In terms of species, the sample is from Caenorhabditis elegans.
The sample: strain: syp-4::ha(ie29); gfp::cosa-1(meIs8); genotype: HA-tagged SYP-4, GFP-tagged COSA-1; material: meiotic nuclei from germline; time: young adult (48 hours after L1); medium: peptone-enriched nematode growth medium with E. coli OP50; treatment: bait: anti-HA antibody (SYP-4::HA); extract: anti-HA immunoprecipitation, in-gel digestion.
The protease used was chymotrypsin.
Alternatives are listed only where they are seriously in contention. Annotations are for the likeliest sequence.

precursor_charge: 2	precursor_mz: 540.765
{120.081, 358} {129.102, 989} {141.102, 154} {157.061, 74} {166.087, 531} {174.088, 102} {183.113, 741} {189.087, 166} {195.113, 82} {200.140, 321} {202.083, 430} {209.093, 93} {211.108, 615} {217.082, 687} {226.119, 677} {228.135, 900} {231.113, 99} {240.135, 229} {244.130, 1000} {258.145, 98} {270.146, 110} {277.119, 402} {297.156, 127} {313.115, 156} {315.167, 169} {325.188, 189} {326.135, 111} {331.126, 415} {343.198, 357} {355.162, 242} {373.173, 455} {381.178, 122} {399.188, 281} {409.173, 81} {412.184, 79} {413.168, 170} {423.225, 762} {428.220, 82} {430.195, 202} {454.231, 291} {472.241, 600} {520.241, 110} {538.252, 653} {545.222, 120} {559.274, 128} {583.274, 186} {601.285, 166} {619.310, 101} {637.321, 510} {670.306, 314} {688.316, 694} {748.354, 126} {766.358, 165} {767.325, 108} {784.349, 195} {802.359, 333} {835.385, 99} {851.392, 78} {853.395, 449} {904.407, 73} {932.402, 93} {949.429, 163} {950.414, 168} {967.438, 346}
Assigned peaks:
120.081 → imm F
166.087 → y1+
200.140 → a2+
211.108 → b2-NH3+
228.135 → b2+
277.119 → y2-H2O+
297.156 → b3-H2O+
313.115 → internal-NSE-H2O
315.167 → b3+
331.126 → internal-NSE
343.198 → internal-VDK
355.162 → internal-DKE-H2O
373.173 → internal-DKE
423.225 → y3+
430.195 → internal-NSEV
472.241 → internal-EVDK
520.241 → y4-H2O+
538.252 → y4+
619.310 → y5-H2O+
637.321 → y5+
748.354 → y6-H2O+
766.358 → y6+
835.385 → y7-H2O+
853.395 → y7+
949.429 → y8-H2O+
950.414 → y8-NH3+
967.438 → y8+
Candidates, best first: {"INSEVDKEF": 0.99}
Mods: none
Chemical formula: C47H73N11O18
Calculated monoisotopic mass: 1079.5135 Da
Intensity explained: 50%
Backbone bonds with an ion: 7 of 8
Protein: ATP synthase F(0) complex subunit B2, mitochondrial (asb-2, Q19126)
Organism: Caenorhabditis elegans
Neutral mass: 1079.515 Da
Stretches of unproven order: K7-E8